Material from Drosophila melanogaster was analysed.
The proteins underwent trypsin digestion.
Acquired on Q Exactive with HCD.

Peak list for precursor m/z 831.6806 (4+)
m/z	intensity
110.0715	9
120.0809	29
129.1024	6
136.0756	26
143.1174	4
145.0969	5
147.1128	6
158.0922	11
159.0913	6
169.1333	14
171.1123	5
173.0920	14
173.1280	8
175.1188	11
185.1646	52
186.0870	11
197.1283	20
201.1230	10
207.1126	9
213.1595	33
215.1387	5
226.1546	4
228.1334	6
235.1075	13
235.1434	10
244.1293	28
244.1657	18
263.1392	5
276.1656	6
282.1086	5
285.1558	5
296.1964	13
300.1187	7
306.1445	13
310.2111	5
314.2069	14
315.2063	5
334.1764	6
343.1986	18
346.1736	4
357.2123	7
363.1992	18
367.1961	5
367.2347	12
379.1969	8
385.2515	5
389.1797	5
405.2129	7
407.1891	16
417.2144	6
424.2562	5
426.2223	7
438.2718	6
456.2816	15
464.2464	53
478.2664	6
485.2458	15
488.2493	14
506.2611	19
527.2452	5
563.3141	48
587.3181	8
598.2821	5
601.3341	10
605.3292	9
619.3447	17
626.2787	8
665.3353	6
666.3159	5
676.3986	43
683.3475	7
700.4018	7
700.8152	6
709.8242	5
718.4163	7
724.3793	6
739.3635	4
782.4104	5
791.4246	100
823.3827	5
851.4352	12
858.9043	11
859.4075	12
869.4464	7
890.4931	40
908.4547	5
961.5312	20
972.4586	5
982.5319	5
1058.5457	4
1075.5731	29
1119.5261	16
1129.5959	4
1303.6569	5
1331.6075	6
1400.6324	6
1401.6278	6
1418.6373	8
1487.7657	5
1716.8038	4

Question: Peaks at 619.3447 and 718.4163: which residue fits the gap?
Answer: The two peaks differ by 99.0716; this matches valine (V), residue mass 99.0684.

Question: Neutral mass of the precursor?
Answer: 3322.693 Da [(m/z − 1.00728) × 4].

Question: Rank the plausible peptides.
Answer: VITAAYVPVINYHTM(ox)FPDSINAVDLVTSTR
Certainty: high

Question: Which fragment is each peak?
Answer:
175.1188	y1
276.1656	y2
363.1992	y3
464.2464	y4
563.3141	y5
676.3986	y6
791.4246	y7
890.4931	y8
961.5312	y9
1075.5731	y10
1487.7657	y14
1303.6569	y23 2+
213.1595	b2
314.2069	b3
456.2816	b5
619.3447	b6
718.4163	b7
158.0922	y1-NH3
346.1736	y3-NH3
1058.5457	y10-NH3
296.1964	b3-H2O
367.2347	b4-H2O
438.2718	b5-H2O
601.3341	b6-H2O
700.4018	b7-H2O
185.1646	a2
143.1174	internal AV-CO
145.0969	internal TA-CO
169.1333	internal VP-CO
171.1123	internal AV
173.0920	internal TA
173.1280	internal SI-CO
186.0870	internal NA
197.1283	internal VP
201.1230	internal SI
207.1126	internal AY-CO
215.1387	internal IT
228.1334	internal IN
235.1075	internal AY
235.1434	internal YV-CO
244.1293	internal TAA
263.1392	internal YV
282.1086	internal PDS-H2O
285.1558	internal NAV
300.1187	internal PDS
306.1445	internal AAY
310.2111	internal PVI
334.1764	internal AYV
357.2123	internal ITAA
405.2129	internal AAYV
407.1891	internal TAAY
424.2562	internal PVIN
527.2452	internal PDSIN
587.3181	internal PVINY
598.2821	internal PDSINA
724.3793	internal PVINYH
110.0715	immonium H
120.0809	immonium F
136.0756	immonium Y

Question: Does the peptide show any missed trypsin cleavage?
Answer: No missed sites.

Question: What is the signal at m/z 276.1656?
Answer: m/z 276.1656 represents y2, namely the last 2 residues (TR), charge 1+.

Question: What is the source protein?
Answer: Caper, isoform A (Caper, Q9VM49), residues 560 to 589.

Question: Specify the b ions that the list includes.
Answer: b2, b3, b5, b6 and b7.